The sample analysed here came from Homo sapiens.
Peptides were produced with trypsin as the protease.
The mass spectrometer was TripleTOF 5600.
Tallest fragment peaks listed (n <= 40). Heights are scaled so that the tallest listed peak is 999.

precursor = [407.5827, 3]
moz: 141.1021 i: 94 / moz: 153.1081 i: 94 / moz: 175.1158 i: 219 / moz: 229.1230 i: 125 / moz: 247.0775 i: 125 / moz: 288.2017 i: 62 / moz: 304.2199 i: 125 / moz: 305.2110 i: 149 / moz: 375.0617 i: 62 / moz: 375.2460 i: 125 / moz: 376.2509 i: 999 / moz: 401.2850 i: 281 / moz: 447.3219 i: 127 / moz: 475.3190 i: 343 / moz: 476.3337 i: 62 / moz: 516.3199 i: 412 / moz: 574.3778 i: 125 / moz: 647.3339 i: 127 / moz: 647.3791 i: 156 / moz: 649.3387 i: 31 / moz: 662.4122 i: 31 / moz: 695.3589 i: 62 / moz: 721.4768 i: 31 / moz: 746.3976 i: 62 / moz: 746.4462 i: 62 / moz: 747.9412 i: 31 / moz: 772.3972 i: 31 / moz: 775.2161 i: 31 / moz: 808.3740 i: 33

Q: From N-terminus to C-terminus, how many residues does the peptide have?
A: It has 8 residues.

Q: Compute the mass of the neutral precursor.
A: Multiplying (m/z − 1.00728) by 3 gives a neutral mass of 1219.726 Da.

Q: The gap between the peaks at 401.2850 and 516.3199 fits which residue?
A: The step is 115.0349; aspartate (D) has residue mass 115.0269 and matches it.

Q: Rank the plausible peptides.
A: [iTRAQ8plex]-AVVMDLLR
Confidence: 99%

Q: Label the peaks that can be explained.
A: 175.1158 is y1 | 288.2017 is y2 | 401.2850 is y3 | 516.3199 is y4 | 376.2509 is b1 | 475.3190 is b2 | 574.3778 is b3 | 447.3219 is a2 | 305.2110 is tag ion

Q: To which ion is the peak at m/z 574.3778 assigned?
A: The ion observed at m/z 574.3778 is b3. It represents the first 3 residues (AVV), charge 1+.